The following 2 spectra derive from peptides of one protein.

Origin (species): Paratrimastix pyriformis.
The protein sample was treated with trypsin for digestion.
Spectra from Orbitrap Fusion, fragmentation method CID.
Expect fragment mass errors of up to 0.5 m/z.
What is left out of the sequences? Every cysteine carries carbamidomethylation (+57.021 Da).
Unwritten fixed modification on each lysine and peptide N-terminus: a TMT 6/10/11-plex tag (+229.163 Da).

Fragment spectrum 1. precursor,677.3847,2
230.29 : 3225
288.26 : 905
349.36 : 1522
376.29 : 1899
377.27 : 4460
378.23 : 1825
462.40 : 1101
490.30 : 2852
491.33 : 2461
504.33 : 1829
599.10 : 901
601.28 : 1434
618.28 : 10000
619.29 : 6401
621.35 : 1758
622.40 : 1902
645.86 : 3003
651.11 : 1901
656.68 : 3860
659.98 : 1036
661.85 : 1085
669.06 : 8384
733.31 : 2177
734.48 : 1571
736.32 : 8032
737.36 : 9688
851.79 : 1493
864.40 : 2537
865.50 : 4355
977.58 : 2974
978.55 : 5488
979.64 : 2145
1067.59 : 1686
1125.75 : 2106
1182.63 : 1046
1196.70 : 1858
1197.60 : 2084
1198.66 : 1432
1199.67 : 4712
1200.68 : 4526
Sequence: FIMDNGAK (99%)
Annotation: y4 (618.28), b4 (736.32), b7 (978.55), b1 (377.27), y7 (977.58), b2 (490.30), y6 (864.40), y5 (733.31), b7 isotope (979.64), y1 (376.29), y3 (504.33), b3 (621.35), a1 (349.36), y4-NH3 (601.28), a2 (462.40)

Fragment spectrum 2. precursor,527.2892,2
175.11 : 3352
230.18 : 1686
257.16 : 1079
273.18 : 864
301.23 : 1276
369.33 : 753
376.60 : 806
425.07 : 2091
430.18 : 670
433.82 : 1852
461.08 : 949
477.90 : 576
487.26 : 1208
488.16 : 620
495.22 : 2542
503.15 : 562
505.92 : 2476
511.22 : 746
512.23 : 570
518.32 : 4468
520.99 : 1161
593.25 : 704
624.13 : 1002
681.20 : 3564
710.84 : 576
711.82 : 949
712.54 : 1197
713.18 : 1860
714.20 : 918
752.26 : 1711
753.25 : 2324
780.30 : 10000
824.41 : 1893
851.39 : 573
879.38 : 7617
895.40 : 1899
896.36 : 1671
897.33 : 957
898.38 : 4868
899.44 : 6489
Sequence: ACYGVVR (99%)
Annotation: b5 (780.30), b6 (879.38), precursor-H2O++ (518.32), b4 (681.20), y1 (175.11), y6 (753.25), b1 (301.23), y2-NH3 (257.16), b3 (624.13), b2 (461.08), a1 (273.18), y5 (593.25), y4 (430.18), a6 (851.39)

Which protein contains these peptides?
40S ribosomal protein S3 (PAPYR_4798, A0ABQ8ULE9).

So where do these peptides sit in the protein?
ACYGVVR (120-126), FIMDNGAK (127-134).

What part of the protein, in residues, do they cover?
6% coverage, from 15 of 264 residues.